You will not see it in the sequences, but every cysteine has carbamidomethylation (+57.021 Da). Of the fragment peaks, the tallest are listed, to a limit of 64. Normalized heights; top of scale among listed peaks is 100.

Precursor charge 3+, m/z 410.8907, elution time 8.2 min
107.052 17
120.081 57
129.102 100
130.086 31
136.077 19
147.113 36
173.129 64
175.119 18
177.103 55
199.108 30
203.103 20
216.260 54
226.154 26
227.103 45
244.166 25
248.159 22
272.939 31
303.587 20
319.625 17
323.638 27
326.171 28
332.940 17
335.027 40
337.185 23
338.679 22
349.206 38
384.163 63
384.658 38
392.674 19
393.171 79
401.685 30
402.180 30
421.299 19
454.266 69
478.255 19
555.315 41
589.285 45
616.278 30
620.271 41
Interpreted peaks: y1-H2O (129.102) | y1-NH3 (130.086) | y1 (147.113) | b2 (226.154) | y2 (248.159) | internal PEV (326.171) | b3-H2O (337.185) | y6 2+ (338.679) | y3 (349.206) | b4 (454.266) | y4 (478.255) | b5 (555.315)
Rank 1: KPEVTPTETTK, 99%
Elemental formula: C53H91N13O20 | Calculated monoisotopic mass: 1229.6503 Da | Backbone bonds with an ion: 7 of 10 | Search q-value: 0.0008 | Stretches of unproven order: K1-P2, E3-V4, P6-T7

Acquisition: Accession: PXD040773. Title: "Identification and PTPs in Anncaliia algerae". The sample was taken from Anncaliia algerae. Spores germinated 2 h at 20 °C; polar tubes sonicated and purified by centrifugation; proteins extracted (total SDS/DTT, SDS, or sequential SDS then DTT), trypsin digested; nano-LC C18, Q Exactive HF-X, data-dependent acquisition, Mascot search. Recorded for this sample: material: purified polar tubes from germinated spores; extract: total extract: 2.5% SDS with 100 mM DTT. The protease used was trypsin. Fragmentation was done with HCD.